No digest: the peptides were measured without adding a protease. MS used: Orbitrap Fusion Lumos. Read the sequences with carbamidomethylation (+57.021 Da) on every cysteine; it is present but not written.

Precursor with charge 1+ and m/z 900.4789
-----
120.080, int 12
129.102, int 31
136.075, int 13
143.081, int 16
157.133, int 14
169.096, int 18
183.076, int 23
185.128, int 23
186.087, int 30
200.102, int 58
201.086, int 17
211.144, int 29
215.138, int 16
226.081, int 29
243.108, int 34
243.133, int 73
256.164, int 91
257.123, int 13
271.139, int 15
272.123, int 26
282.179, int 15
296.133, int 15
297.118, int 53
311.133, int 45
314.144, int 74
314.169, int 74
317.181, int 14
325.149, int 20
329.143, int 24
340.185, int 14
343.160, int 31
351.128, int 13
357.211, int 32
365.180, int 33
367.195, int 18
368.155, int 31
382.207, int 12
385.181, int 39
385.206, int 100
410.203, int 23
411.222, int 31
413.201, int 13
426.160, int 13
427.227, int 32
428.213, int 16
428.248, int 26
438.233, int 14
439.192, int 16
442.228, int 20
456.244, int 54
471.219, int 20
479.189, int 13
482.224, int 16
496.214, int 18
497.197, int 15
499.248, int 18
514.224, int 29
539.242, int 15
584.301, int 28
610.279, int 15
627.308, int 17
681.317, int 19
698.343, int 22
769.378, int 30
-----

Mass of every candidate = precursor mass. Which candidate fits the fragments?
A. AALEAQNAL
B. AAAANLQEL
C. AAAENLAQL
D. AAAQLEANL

Candidate A, AALEAQNAL. Match counts for b and y ions: 8 for A, 2 for B, 3 for C and 4 for D.

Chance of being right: 0.99
Peak identities:
y3 +NAL: 317.181
b2 +AA: 143.081
b3 +L: 256.164
b4 +E: 385.206
b5 +A: 456.244
b6 +Q: 584.301
b7 +N: 698.343
b8 +A: 769.378
y2-H2O: 185.128
y4-H2O: 427.227
y4-NH3: 428.213
y5-NH3: 499.248
y6-H2O: 627.308
b4-H2O: 367.195
b5-H2O: 438.233
b7-NH3: 681.317
a4: 357.211
a5: 428.248
int(EAQ-H2O): 311.133
int(AQN): 314.144
int(ALE): 314.169
int(EAQ): 329.143
int(AQNA): 385.181
int(LEAQ): 442.228